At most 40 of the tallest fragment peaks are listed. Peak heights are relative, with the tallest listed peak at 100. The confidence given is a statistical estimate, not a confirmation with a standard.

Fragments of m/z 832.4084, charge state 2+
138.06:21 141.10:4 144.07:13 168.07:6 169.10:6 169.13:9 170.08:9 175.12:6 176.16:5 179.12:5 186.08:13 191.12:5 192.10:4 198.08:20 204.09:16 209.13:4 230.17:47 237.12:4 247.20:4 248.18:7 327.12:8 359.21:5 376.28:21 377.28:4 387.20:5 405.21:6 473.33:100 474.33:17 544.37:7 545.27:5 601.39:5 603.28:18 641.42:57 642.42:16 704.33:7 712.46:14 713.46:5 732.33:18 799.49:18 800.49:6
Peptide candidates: {"(tmt)-FNY(ph)VVMQLQGR": "tentative"}
Observed mass: 1662.802 Da
Explained peaks: 473.33 (y4) | 732.33 (y6) | 175.12 (y1) | 601.39 (y5)

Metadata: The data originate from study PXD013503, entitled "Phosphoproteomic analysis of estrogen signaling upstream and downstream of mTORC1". In terms of species, the sample is from Homo sapiens. Recorded for this sample: strain: MCF-7; material: cells; mixed conditions: estrogen; estrogen plus rapamycin. Instrument of acquisition: Q Exactive. Expect fragment mass errors of up to 0.5 m/z.